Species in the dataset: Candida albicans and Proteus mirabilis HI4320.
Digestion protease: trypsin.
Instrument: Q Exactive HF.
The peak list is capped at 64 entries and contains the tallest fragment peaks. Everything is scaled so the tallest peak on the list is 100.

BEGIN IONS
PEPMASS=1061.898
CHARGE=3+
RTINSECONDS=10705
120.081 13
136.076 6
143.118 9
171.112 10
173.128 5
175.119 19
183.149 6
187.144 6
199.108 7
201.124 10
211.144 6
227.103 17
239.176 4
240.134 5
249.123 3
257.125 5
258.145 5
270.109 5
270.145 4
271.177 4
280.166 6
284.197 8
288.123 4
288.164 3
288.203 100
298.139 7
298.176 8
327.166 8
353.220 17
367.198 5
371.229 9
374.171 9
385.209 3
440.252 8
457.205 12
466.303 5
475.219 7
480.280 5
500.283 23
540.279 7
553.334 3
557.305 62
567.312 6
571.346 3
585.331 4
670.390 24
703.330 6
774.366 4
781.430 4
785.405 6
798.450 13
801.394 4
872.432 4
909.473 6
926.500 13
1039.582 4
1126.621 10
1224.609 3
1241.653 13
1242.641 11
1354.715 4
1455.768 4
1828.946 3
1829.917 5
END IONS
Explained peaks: 175.119 y1 +R | 288.203 y2 +I | 500.283 y4 +PD | 557.305 y5 +G | 670.390 y6 +I | 798.450 y7 +Q | 926.500 y8 +Q | 1039.582 y9 +L | 1126.621 y10 +S | 1241.653 y11 +D | 1828.946 y16 | 171.112 b2 +GL | 284.197 b3 +L | 371.229 b4 +S | 571.346 b6 +IS | 271.177 y2-NH3 | 540.279 y5-NH3 | 909.473 y8-NH3 | 353.220 b4-H2O | 466.303 b5-H2O | 553.334 b6-H2O | 143.118 a2 | 173.128 int. LS-CO | 183.149 int. PL-CO | 199.108 int. PE-CO | 201.124 int. LS | 211.144 int. PL | 227.103 int. PE | 249.123 int. FT | 257.125 int. QQ | 270.109 int. GPD | 280.166 int. ISP-H2O | 298.139 int. EAP | 298.176 int. ISP | 374.171 int. PEF | 385.209 int. SISP | 475.219 int. PEFT | 703.330 int. PEFTID | 120.081 F immonium
Proposed peptide: GLLSISPLSSLSEAPEFTIDSLQQIGPDIR (0.99)
Mods: none
Theoretical neutral mass: 3182.6711 Da
Matched intensity: 78%
Protein: Riboflavin biosynthesis protein RibD (ribD, B4EU18)
Location: 349-378
Taxon: Proteus mirabilis
Observed mass: 3182.672 Da
Stretches of unproven order: G1-L2, I5-S6, P7-A14, P15-I19, P27-D28